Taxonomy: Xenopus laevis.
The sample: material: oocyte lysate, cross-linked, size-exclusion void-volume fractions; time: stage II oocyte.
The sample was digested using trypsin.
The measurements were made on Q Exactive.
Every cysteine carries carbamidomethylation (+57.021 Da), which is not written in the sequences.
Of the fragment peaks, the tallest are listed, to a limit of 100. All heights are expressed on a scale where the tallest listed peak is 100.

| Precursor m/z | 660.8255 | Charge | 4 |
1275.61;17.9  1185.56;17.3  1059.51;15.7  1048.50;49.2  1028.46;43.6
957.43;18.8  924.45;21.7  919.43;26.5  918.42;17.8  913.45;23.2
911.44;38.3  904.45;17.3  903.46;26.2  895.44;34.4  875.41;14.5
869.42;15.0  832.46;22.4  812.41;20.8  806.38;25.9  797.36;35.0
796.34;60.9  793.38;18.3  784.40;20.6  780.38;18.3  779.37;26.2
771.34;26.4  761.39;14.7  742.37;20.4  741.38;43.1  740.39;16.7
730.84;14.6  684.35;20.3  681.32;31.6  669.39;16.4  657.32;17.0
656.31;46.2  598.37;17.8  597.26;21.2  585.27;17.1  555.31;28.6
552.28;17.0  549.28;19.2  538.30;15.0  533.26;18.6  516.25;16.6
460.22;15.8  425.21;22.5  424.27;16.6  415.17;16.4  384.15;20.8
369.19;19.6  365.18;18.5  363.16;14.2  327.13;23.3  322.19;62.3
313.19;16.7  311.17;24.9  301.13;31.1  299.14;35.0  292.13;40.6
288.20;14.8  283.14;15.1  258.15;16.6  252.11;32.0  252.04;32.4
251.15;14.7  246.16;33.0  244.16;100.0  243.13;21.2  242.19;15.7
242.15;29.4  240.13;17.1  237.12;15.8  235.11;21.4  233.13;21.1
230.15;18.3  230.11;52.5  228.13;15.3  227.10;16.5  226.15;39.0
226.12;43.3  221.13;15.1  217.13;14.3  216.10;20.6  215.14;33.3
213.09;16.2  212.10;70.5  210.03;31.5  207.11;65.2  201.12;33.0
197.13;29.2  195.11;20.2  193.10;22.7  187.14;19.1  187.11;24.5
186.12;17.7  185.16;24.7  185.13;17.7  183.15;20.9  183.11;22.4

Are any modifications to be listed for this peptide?
No, there is none to report.

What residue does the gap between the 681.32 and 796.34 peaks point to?
The match is aspartate (D): gap 115.02, residue mass 115.03.

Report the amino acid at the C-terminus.
Arginine (R).

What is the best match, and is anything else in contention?
KLQALDYHNPAGFNFKDETEFR (very strong)

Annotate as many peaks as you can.
y(3)^2 (226.12); b(2) (242.19); y(2) (322.19); y(4) (552.28); precursor-H2O^4 (656.31); b(6) (669.39); y(5) (681.32); y(12)^2 (730.84); y(13)^2 (779.37); y(6) (796.34); b(7) (832.46); y(7) (924.45); y(9) (1185.56)

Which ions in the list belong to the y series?
y2, y3, y4, y5, y6, y7, y9, y12 and y13.

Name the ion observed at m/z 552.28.
That's y(4) at m/z 552.28, in other words the last 4 residues (TEFR), charge 1+.

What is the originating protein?
RNA transcription, translation and transport factor protein (rtraf, Q63ZS0), residues 5 to 26; the same sequence is also encoded elsewhere (other genes: 2).

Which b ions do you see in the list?
b2, b6 and b7.